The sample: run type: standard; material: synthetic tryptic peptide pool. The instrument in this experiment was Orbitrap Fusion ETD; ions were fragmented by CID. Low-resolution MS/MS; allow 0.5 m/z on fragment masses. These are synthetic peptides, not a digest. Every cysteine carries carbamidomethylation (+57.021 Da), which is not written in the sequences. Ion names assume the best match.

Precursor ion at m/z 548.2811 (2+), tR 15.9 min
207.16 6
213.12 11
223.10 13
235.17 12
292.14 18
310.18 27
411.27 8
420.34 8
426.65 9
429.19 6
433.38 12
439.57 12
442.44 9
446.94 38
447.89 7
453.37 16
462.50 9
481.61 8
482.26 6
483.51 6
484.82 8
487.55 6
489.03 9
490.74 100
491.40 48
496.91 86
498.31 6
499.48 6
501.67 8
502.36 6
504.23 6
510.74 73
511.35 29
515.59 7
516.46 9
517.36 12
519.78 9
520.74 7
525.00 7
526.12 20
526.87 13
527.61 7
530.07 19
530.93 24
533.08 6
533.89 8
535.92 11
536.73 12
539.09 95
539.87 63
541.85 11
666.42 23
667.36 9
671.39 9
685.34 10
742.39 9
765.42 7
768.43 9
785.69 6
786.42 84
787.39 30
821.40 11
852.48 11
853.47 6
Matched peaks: y2 (213.12), y3-18 (292.14), y3 (310.18), y4 (411.27), y9^2 (462.50), y10^2 (490.74), b10^2 or y5 (510.74), precursor-18^2 (539.09), y6 (666.42), b7 (685.34), y7 (765.42), b8-18 (768.43), b8 (786.42), b8+i (787.39), y8 (852.48), y8+i (853.47)
Candidate: DGASVRVTPHG
Assignment confidence: high
Close rivals: none found
Mods: none | Mass error: +0.7 ppm | Backbone bonds with an ion: 8 of 10 | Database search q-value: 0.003 | Measured neutral mass: 1094.548 Da | Order taken from the database: R6-V7, H10-G11